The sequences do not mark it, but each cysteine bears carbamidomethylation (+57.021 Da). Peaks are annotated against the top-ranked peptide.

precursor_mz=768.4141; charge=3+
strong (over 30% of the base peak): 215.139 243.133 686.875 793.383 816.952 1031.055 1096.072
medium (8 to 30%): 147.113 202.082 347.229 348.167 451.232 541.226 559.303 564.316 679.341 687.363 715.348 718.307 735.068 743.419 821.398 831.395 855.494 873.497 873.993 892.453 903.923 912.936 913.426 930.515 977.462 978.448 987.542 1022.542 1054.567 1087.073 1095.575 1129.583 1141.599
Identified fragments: y1 +K at 147.113, y3 +TV at 347.229, y12++ at 686.875, y13++ +I at 743.419, y14++ +F at 816.952, y15++ +I at 873.497, y16++ +N at 930.515, y17++ +N at 987.542, y18++ +S at 1031.055, y19++ +E at 1095.575, b2 +LE at 243.133, y18-NH3++ at 1022.542, b5-NH3 at 541.226, a2 at 215.139, internal SN at 202.082, y15++ isotope at 873.993, y19++ isotope at 1096.072
Best candidate: LESNNIFISERPTDVLQTVK
Reliability: confident
PTMs: none | Chemical formula: C101H167N27O34 | Precursor mass error: +1.6 ppm | Source protein: Tubulin-specific chaperone E (TBCE, Q15813) | Location: 236-255 | Residues whose order the peaks leave open: S9-Q17, T18-V19

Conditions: This one is from Homo sapiens. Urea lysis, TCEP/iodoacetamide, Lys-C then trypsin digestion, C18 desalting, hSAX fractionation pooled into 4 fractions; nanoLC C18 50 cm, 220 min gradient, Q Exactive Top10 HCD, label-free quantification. Sample conditions: strain: NB4; material: cells; medium: RPMI-1640; method: label-free nanoLC-MS/MS, Q Exactive, Top10 HCD. Spectra were acquired by HCD fragmentation.